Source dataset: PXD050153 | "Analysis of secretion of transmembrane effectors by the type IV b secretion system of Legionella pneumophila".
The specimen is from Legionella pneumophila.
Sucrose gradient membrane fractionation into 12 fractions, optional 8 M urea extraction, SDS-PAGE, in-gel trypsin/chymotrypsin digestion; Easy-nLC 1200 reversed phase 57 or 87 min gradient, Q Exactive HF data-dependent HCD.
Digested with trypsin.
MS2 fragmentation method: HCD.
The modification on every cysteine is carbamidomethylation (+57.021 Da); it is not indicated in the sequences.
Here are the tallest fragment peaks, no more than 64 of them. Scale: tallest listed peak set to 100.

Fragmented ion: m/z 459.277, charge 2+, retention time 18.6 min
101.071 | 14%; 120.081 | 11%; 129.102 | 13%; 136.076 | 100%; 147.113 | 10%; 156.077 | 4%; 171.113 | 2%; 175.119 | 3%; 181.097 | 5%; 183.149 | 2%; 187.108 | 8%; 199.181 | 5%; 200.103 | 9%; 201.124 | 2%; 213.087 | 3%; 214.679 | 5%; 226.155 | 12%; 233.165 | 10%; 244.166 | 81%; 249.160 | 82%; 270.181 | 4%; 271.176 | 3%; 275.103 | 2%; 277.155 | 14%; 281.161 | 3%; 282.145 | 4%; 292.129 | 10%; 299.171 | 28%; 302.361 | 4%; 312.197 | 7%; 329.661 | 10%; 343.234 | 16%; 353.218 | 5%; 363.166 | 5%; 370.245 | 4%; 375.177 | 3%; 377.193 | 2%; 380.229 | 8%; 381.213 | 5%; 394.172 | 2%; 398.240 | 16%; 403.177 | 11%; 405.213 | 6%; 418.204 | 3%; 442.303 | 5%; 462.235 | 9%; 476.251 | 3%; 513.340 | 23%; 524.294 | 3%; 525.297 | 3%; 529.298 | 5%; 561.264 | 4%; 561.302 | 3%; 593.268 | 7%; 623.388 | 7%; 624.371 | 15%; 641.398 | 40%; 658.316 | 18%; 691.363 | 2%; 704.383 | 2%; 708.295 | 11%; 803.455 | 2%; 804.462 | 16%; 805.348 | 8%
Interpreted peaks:
y1	147.113
y2	244.166
y3	343.234
y4	442.303
y5	513.340
y6	641.398
y7	804.462
b2	277.155
b3	405.213
b4	476.251
y1-H2O	129.102
y2-H2O	226.155
y6-NH3	624.371
a2	249.160
AV internal	171.113
QA internal	200.103
AVV internal	270.181
YQ internal	292.129
QAV internal	299.171
YQA internal	363.166
QAVV internal	398.240
YQAV internal	462.235
Q immonium	101.071
Y immonium	136.076
ID: LYQAVVPK
Estimated probability: 0.99
Matched intensity: 72%; Order not fixed by the main ion series: none